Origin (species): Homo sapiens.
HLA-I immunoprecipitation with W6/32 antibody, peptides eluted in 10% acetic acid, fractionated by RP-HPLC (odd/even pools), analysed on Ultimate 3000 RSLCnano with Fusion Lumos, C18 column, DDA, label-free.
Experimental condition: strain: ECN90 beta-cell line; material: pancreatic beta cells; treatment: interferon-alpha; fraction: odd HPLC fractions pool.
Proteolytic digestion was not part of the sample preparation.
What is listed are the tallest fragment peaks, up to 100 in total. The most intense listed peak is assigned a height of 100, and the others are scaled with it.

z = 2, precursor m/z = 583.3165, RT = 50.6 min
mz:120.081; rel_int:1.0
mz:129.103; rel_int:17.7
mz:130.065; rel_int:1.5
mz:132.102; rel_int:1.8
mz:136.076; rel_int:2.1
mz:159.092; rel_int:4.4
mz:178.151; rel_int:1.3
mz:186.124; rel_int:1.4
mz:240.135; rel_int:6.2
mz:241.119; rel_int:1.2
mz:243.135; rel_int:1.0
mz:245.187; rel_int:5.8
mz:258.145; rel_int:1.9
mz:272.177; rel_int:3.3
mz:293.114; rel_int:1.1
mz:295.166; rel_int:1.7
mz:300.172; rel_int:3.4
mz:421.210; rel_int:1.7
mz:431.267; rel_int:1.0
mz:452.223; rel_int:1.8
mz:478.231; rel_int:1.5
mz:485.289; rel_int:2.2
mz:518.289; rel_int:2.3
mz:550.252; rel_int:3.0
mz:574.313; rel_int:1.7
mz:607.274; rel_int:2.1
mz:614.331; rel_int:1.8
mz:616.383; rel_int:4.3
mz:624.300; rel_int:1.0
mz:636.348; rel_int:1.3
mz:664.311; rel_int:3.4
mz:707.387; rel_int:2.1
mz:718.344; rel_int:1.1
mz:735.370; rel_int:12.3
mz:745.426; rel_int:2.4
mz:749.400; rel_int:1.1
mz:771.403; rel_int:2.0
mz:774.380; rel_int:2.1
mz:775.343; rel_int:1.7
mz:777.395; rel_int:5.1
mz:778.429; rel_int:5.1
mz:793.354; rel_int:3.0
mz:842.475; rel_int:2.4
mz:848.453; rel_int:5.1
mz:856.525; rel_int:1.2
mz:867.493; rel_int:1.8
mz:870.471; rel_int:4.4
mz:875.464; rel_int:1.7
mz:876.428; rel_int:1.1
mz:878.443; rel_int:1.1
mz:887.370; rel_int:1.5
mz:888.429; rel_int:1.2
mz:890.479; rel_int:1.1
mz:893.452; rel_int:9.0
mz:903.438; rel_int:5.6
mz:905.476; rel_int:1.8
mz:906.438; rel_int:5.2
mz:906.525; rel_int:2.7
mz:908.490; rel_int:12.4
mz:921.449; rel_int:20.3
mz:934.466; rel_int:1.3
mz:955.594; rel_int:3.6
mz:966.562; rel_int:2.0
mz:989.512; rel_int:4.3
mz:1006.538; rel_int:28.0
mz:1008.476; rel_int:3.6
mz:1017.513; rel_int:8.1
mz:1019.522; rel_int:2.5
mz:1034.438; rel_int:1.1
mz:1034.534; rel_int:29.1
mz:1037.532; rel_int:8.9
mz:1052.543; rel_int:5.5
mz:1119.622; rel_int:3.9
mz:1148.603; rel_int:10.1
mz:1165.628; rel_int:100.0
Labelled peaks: 132.102 [y1]; 136.076 [imm(Y)]; 159.092 [imm(W)]; 240.135 [b2-18]; 241.119 [b2-17]; 245.187 [y2]; 258.145 [b2]; 421.210 [b3]; 431.267 [y3]; 452.223 [b7-18^2]; 478.231 [YEGK internal]; 485.289 [GKWL internal]; 550.252 [b4]; 574.313 [precursor-18^2]; 607.274 [b5]; 616.383 [y5]; 718.344 [b6-17]; 735.370 [b6]; 745.426 [y6]; 890.479 [y7-18]; 893.452 [a7]; 903.438 [b7-18]; 908.490 [y7]; 921.449 [b7]; 1006.538 [a8]; 1017.513 [b8-17]; 1019.522 [y8-18]; 1034.534 [b8]; 1037.532 [y8]; 1165.628 [precursor]
Top candidate: KEYEGKWLL [0.99]
Modified residues: none | Chemical formula: C56H84N12O15 | Mass error: +0.5 ppm | Share of listed intensity explained: 68% | Backbone bonds with an ion: 8 of 8 | Source protein: Ubiquitin carboxyl-terminal hydrolase 1 (USP1, O94782) | Protein positions: 741-749 | Protein's organism: Homo sapiens | Order taken from the database: none